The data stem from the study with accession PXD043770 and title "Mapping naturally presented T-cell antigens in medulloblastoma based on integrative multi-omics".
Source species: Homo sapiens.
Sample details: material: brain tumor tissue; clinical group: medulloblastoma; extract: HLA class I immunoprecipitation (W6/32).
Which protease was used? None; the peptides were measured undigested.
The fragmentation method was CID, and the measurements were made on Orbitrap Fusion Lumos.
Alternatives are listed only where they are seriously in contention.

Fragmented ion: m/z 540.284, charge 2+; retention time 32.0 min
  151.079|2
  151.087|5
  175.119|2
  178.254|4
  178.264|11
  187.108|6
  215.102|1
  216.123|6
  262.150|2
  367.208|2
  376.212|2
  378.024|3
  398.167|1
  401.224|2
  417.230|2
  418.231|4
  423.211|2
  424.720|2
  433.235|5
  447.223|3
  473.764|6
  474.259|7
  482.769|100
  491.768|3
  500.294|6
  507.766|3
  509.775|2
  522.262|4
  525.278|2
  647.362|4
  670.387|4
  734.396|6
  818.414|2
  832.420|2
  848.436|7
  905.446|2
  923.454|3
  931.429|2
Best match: DVNSFVRSR (0.99)
PTMs: none | Molecular formula: C45H74N16O15 | Theoretical neutral mass: 1078.5520 Da | Matched intensity: 72% | Backbone bonds with an ion: 5 of 8 | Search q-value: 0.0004 | Protein's organism: Homo sapiens | Stretches of unproven order: S4-R7
Labelled peaks: y1 175.119 | a2 187.108 | b2 215.102 | y2 262.150 | y6-H2O^2 367.208 | y6^2 376.212 | b4-H2O 398.167 | y3-NH3 401.224 | y7-NH3^2 424.720 | y7^2 433.235 | y8-H2O^2 473.764 | y8-NH3^2 474.259 | y8^2 482.769 | y4-NH3 500.294 | y5-NH3 647.362 | y6-NH3 734.396 | b7 818.414 | y7-NH3 848.436 | b8 905.446